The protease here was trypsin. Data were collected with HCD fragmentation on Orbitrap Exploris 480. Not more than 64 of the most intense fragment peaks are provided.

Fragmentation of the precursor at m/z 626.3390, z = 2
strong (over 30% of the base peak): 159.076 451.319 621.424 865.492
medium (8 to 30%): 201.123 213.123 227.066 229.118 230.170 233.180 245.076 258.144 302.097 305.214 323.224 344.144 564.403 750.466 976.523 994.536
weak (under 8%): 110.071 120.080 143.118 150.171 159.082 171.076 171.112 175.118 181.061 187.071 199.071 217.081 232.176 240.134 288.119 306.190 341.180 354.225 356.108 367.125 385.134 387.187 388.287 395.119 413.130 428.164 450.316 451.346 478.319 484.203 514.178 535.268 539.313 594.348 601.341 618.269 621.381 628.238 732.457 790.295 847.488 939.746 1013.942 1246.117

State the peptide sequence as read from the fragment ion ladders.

For precursor m/z 626.3390 and charge 2+: neutral mass 1250.663 Da.

y-ion ladder, read starting at the C-terminus, from H2O plus a proton (19.018):
y1 451.319: +432.301 = K(+304.21)
y2 564.403: +113.084 = L/I
y3 621.424: +57.021 = G
y4 750.466: +129.042 = E
y5 865.492: +115.026 = D
y6 994.536: +129.044 = E
Mass difference, last y ion to MH+: 257.13 = possibly A + W, or R + T

Reading from the N-terminal end, the b series starts at a proton (1.007):
b2 159.076: +158.069 = possibly A + S, or G + T
b3 258.144: +99.068 = V
b4 387.187: +129.043 = E

These steps get as far as <158.069>VEDEGLK(tmtpro), leaving the gaps open. Any L could be I.

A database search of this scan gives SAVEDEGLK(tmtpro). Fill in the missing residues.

158.069 Da is SA, whose residues add up to 158.069.
Calculated mass 1250.668 Da; observed 1250.663 Da.

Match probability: 99%
Marked peaks: y1 = 451.32, y2 = 564.40, y3 = 621.42, y4 = 750.47, y5 = 865.49, y6 = 994.54, b2 = 159.08, b3 = 258.14, b4 = 387.19, y4-H2O = 732.46, y5-H2O = 847.49, y6-H2O = 976.52, b3-H2O = 240.13, b5-H2O = 484.20, int AV-CO = 143.12, int AV = 171.11, int EG = 187.07, int VE-CO = 201.12, int ED-CO = 217.08, int ED-H2O = 227.07, int VE = 229.12, int ED = 245.08, int DEG = 302.10, int VED = 344.14, cleaved tag = 305.21